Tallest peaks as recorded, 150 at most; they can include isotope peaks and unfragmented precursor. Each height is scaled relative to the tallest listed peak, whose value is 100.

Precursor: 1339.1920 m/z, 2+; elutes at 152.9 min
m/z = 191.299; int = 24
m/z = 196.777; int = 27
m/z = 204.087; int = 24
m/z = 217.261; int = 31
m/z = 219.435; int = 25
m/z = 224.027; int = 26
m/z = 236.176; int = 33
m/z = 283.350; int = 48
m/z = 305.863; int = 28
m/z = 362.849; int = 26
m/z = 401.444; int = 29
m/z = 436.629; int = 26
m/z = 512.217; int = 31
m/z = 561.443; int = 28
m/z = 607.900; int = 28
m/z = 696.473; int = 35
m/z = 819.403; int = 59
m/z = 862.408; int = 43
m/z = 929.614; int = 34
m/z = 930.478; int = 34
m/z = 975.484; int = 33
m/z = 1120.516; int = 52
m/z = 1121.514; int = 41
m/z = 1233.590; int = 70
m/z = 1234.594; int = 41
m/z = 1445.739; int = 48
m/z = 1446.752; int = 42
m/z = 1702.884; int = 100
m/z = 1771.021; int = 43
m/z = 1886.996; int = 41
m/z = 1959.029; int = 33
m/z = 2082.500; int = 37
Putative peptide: LMAQEFAALGTVLVLWDINQEGMK, probable
Molecular formula: C121H193N29O35S2 | Theoretical neutral mass: 2676.3655 Da | Intensity explained: 47% | Bonds covered: 7 of 23 | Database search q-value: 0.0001 | From protein: Epidermal retinal dehydrogenase 2 (LOC127370060, A0A8P4K722) | Taxon: Dicentrarchus labrax | Neutral mass: 2676.369 Da | Order taken from the database: L1-A7, G10-V12, L13-V14, W16-D17, I18-K24
Fragment assignments:
y_7 819.403
y_9 1120.516
y_10 1233.590
y_12 1445.739
y_15 1702.884
y_17 1886.996
b_8 862.408
b_9 975.484
y_9 isotope 1121.514
y_10 isotope 1234.594
y_12 isotope 1446.752

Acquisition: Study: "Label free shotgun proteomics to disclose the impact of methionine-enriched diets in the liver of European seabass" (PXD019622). The sample originates from Dicentrarchus labrax. Recorded for this sample: material: liver; time: 85 days of feeding. Protease: trypsin. Which instrument? Q Exactive.